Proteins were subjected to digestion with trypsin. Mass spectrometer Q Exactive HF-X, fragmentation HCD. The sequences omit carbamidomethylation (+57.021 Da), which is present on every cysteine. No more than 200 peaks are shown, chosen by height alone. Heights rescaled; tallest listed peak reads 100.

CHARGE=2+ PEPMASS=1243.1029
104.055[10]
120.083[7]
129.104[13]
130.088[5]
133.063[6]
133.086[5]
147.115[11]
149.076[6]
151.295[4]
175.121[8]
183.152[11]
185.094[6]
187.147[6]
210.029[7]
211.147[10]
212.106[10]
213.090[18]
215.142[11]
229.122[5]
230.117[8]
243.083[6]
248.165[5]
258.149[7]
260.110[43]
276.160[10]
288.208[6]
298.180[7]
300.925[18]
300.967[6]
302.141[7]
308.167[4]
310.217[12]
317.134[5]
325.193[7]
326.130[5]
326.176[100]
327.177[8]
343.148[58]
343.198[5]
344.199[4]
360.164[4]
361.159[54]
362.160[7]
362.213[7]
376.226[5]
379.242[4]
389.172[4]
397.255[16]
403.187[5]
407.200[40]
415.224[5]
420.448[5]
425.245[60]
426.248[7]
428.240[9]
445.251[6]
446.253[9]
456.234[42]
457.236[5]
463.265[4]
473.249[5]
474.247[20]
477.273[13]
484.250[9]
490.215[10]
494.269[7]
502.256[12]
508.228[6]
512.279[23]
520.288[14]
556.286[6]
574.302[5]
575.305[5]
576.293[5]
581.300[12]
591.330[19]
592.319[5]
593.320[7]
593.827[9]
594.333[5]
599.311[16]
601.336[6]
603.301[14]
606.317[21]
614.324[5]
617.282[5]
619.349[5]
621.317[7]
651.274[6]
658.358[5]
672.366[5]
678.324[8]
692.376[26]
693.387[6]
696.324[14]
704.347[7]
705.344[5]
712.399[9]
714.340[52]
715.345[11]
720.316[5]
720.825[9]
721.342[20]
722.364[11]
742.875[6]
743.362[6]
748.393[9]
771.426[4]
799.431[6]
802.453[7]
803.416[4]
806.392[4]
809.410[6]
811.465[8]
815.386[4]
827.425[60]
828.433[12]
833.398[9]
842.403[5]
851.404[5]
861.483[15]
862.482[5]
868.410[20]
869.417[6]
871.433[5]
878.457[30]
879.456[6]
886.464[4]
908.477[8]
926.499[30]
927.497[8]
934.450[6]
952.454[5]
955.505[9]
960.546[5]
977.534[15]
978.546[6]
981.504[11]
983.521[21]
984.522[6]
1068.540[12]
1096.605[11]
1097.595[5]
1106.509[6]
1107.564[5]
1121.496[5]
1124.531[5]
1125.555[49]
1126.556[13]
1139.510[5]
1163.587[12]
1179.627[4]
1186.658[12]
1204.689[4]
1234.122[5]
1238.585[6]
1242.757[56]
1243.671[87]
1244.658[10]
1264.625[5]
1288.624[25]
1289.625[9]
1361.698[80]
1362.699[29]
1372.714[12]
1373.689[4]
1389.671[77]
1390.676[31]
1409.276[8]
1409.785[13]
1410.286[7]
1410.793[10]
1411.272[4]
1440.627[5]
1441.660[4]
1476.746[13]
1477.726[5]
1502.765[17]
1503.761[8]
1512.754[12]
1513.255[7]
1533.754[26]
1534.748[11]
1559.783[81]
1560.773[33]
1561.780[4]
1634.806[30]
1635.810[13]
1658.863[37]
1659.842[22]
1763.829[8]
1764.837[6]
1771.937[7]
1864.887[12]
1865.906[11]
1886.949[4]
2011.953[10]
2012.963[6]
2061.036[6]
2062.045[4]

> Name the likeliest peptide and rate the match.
{"MQTIFTETGDPTGEVWTAIMEK": "99%"}

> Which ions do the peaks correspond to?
[(147.115, "y1"), (276.160, "y2"), (407.200, "y3"), (520.288, "y4"), (591.330, "y5"), (692.376, "y6"), (878.457, "y7"), (977.534, "y8"), (1163.587, "y10"), (1264.625, "y11"), (1361.698, "y12"), (1476.746, "y13"), (1533.754, "y14"), (1634.806, "y15"), (1763.829, "y16"), (1864.887, "y17"), (2011.953, "y18"), (260.110, "b2"), (361.159, "b3"), (474.247, "b4"), (621.317, "b5"), (722.364, "b6"), (851.404, "b7"), (952.454, "b8"), (129.104, "y1-H2O"), (130.088, "y1-NH3"), (258.149, "y2-H2O"), (574.302, "y5-NH3"), (243.083, "b2-NH3"), (343.148, "b3-H2O"), (456.234, "b4-H2O"), (603.301, "b5-H2O"), (704.347, "b6-H2O"), (833.398, "b7-H2O"), (934.450, "b8-H2O"), (1106.509, "b10-H2O"), (446.253, "a4"), (593.320, "a5"), (344.199, "int TIF-H2O"), (362.213, "int TIF"), (389.172, "int TETG"), (463.265, "int TIFT"), (484.250, "int PTGEV"), (104.055, "immonium M"), (120.083, "immonium F"), (362.160, "b3 isotope"), (457.236, "b4-H2O isotope"), (705.344, "b6-H2O isotope"), (879.456, "y7 isotope"), (1362.699, "y12 isotope"), (1534.748, "y14 isotope"), (1635.810, "y15 isotope"), (1764.837, "y16 isotope"), (1865.906, "y17 isotope"), (2012.963, "y18 isotope")]

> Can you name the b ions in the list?
b2, b3, b4, b5, b6, b7 and b8.

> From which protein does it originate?
Putative HTH-type transcriptional regulator, MarR family (BTBSAS_50124, A0A2X0Q366, Brochothrix thermosphacta), residues 119 to 140; number of other genes with the same peptide: 1.